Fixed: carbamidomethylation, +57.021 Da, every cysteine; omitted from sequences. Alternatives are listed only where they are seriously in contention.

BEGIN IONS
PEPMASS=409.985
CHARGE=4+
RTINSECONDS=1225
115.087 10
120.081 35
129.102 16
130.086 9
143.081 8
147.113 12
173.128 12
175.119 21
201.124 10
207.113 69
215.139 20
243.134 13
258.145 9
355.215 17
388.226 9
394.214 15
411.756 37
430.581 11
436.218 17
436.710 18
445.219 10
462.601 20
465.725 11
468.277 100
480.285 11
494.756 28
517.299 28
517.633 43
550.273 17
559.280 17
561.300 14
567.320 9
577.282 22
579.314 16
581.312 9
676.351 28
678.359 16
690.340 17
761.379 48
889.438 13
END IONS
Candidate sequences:
1. SFIRSSHLIQHRR | 99%
Mods: none
Calculated monoisotopic mass: 1635.9070 Da
Share of listed intensity explained: 50%
Protein match: Zinc finger protein 629 (ZNF629, Q9UEG4)
Location: 466-478
Taxon: Homo sapiens
Stretches of unproven order: F2-I3, I9-Q10, H11-R12
Peak labels: {"immonium F": 120.081, "y1": 175.119, "a2": 207.113, "y5 2+": 355.215, "y12 4+": 388.226, "y6 2+": 411.756, "y10 3+": 430.581, "y3": 468.277, "y7 2+": 480.285, "y12 3+": 517.299, "y12 3+ 13C": 517.633, "y9 2+": 567.320, "y4-NH3": 579.314, "b6": 678.359}
Further peaks fit a co-eluting peptide: LEVQAEEERK (3+, m/z 410.88): y1 147.113, b2 243.134, y4 561.300, y5 690.340, y6 761.379, y7 889.438

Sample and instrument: Organism: Homo sapiens. The proteins had been digested by trypsin. The fragments were produced by HCD.